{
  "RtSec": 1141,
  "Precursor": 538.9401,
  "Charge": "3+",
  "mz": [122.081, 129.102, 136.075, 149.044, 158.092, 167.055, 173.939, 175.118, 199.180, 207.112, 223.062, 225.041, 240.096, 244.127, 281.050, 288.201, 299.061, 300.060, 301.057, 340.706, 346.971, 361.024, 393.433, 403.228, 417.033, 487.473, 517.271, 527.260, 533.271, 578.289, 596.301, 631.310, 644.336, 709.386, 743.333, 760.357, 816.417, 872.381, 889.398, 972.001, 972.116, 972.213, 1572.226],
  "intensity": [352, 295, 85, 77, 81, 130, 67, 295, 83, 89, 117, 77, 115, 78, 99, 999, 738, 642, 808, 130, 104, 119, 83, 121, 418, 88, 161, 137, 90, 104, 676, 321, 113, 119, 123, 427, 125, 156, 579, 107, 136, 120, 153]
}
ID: QQDKLIEENNDLR
Reliability: firm
Elemental formula: C66H111N21O26 | Theoretical neutral mass: 1613.8009 Da | Mass error: -1.5 ppm | Intensity explained: 41% | Backbone bonds with an ion: 7 of 12 | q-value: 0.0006 | Order taken from the database: Q1-I6
Peaks accounted for:
m/z 158.092: y1-NH3
m/z 175.118: y1
m/z 240.096: b2-NH3
m/z 244.127: DK internal
m/z 288.201: y2
m/z 403.228: y3
m/z 517.271: y4
m/z 596.301: b5-NH3
m/z 631.310: y5
m/z 709.386: b6-NH3
m/z 743.333: y6-NH3
m/z 760.357: y6
m/z 889.398: y7

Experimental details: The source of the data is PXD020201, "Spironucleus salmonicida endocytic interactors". Organism(s): Spironucleus salmonicida. Recorded for this sample: extract: native anti-HA co-immunoprecipitation eluate. Digestion enzyme: trypsin. The instrument in this experiment was Orbitrap Fusion Lumos.